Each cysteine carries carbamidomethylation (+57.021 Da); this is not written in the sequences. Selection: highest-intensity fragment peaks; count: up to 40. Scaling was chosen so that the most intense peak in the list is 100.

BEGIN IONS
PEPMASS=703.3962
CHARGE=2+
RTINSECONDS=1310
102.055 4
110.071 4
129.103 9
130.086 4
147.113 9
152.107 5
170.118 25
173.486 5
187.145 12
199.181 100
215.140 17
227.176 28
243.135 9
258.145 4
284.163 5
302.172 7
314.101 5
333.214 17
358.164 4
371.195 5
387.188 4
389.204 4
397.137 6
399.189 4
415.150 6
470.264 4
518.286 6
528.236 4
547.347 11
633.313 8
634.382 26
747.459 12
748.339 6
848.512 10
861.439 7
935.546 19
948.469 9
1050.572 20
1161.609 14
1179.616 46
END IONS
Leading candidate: LIEDSTLSK(hib)SVK (0.90)
Mods: hydroxyisobutyrylation on K9
Molecular formula: C61H108N14O23
Calculated monoisotopic mass: 1404.7712 Da
Precursor mass error: +4.7 ppm
Bonds covered: 9 of 11
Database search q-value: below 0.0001
From protein: Ubiquitin carboxyl-terminal hydrolase 24 (Usp24, B1AY13)
Residues: 410-421
Measured neutral mass: 1404.778 Da
Explained peaks: 147.113 y1, 333.214 y3, 547.347 y4, 634.382 y5, 747.459 y6, 848.512 y7, 935.546 y8, 1050.572 y9, 1179.616 y10, 227.176 b2, 129.103 y1-H2O, 130.086 y1-NH3, 1161.609 y10-H2O, 199.181 a2, 187.145 internal TL-CO, 215.140 internal TL, 243.135 internal IE, 284.163 internal SK(hib)-H2O, 302.172 internal SK(hib), 358.164 internal IED, 371.195 internal SK(hib)S-H2O, 389.204 internal SK(hib)S, 102.055 imm(E)

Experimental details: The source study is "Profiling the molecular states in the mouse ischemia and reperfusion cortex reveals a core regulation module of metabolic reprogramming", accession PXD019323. The biological source of the sample is Mus musculus. Enzyme: trypsin. Instrument = Q Exactive Plus; fragmentation = HCD.